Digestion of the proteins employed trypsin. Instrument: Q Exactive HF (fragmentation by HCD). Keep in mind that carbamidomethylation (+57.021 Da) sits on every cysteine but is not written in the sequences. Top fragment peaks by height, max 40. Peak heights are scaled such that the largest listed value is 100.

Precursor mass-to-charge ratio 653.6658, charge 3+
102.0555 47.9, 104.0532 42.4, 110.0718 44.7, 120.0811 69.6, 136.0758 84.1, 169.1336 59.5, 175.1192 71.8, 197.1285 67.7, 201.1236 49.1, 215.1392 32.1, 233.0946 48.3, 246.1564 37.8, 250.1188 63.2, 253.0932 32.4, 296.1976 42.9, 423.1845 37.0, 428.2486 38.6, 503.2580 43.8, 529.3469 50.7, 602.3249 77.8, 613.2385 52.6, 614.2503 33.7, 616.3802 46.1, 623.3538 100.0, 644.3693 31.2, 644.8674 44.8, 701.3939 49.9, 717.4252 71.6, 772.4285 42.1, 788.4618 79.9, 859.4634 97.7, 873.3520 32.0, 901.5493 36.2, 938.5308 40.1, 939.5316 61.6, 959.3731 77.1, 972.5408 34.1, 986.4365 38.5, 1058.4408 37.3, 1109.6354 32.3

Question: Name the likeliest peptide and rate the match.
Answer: HDPTYSEEVLATSGALLR
Match confidence: 99%

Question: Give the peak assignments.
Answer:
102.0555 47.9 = immonium E, 104.0532 42.4 = n/a, 110.0718 44.7 = immonium H, 120.0811 69.6 = n/a, 136.0758 84.1 = immonium Y, 169.1336 59.5 = n/a, 175.1192 71.8 = y1, 197.1285 67.7 = n/a, 201.1236 49.1 = n/a, 215.1392 32.1 = n/a, 233.0946 48.3 = n/a, 246.1564 37.8 = n/a, 250.1188 63.2 = n/a, 253.0932 32.4 = b2, 296.1976 42.9 = n/a, 423.1845 37.0 = n/a, 428.2486 38.6 = n/a, 503.2580 43.8 = n/a, 529.3469 50.7 = y5, 602.3249 77.8 = n/a, 613.2385 52.6 = n/a, 614.2503 33.7 = b5, 616.3802 46.1 = y6, 623.3538 100.0 = n/a, 644.3693 31.2 = n/a, 644.8674 44.8 = n/a, 701.3939 49.9 = n/a, 717.4252 71.6 = y7, 772.4285 42.1 = n/a, 788.4618 79.9 = y8, 859.4634 97.7 = n/a, 873.3520 32.0 = n/a, 901.5493 36.2 = y9, 938.5308 40.1 = n/a, 939.5316 61.6 = n/a, 959.3731 77.1 = b8, 972.5408 34.1 = n/a, 986.4365 38.5 = n/a, 1058.4408 37.3 = b9, 1109.6354 32.3 = n/a

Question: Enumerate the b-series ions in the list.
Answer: b2, b5, b8 and b9.

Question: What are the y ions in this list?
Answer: y1, y5, y6, y7, y8 and y9.